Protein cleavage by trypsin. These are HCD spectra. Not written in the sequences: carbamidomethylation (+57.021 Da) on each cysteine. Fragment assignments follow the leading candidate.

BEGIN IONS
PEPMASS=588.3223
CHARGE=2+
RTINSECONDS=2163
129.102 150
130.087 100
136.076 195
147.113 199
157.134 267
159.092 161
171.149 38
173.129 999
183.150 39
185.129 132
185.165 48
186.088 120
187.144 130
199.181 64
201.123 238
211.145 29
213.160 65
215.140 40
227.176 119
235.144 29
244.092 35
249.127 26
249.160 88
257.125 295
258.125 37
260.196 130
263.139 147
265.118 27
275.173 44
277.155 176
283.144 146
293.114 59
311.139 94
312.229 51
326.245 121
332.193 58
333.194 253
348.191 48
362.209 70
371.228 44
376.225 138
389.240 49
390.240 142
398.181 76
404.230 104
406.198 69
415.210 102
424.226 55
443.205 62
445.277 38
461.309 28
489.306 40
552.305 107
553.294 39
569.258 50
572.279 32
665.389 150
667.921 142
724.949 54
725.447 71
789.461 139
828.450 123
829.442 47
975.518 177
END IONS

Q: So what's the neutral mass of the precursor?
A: 1174.630 Da, obtained as 2 × (m/z − 1.00728).

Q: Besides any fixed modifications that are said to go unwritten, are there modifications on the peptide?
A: No.

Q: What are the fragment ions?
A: y1-H2O at 129.10; y1-NH3 at 130.09; imm Y at 136.08; y1 at 147.11; a2 at 173.13; b2 at 201.12; y2 at 260.20; y5++ at 333.19; b3 at 348.19; y3-H2O at 371.23; y3 at 389.24; internal IYE at 406.20; internal IFY at 424.23; y4 at 552.31; internal YIYE at 569.26; y5 at 665.39; y6 at 828.45; y7 at 975.52

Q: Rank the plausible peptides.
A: SIFYIYEIK
Conf.: confident, 99%
Next best: none

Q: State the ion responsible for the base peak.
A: m/z 173.129 is labelled a2, which refers to the first 2 residues (SI), charge 1+, minus CO.

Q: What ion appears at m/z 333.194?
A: Peak at m/z 333.194, assigned y5++: the last 5 residues (IYEIK), charge 2+.

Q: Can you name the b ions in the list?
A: b2 and b3.